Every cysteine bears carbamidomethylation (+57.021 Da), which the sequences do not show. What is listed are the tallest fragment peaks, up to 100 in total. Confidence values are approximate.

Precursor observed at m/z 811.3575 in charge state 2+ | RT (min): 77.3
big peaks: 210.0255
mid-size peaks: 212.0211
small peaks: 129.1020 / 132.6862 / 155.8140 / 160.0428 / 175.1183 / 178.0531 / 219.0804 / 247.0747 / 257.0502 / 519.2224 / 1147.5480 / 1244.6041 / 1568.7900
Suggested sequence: DMMPPYNNTAPQSR
Conf.: fairly confident
Competing matches: n/a
Modifications: none
Calculated monoisotopic mass: 1620.7025 Da
Error: -1.2 ppm
Backbone bonds with an ion: 4 of 13
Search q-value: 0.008
Source protein: RNA-binding protein, putative (LtaPh_3522500, A0A640KUN9)
Organism: Leishmania tarentolae
Measured neutral mass: 1620.700 Da
Order taken from the database: D1-M2, P5-S13
Marked peaks: 175.1183 is y1+, 219.0804 is a2+, 247.0747 is b2+, 1147.5480 is y10+, 1244.6041 is y11+

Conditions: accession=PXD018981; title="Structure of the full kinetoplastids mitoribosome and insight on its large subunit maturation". Species in the dataset: Leishmania tarentolae and Trypanosoma cruzi cruzi. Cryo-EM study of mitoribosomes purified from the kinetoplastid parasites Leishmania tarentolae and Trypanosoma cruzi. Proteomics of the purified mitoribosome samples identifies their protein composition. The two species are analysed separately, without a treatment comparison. Digestion: trypsin. Acquired on Q Exactive with HCD.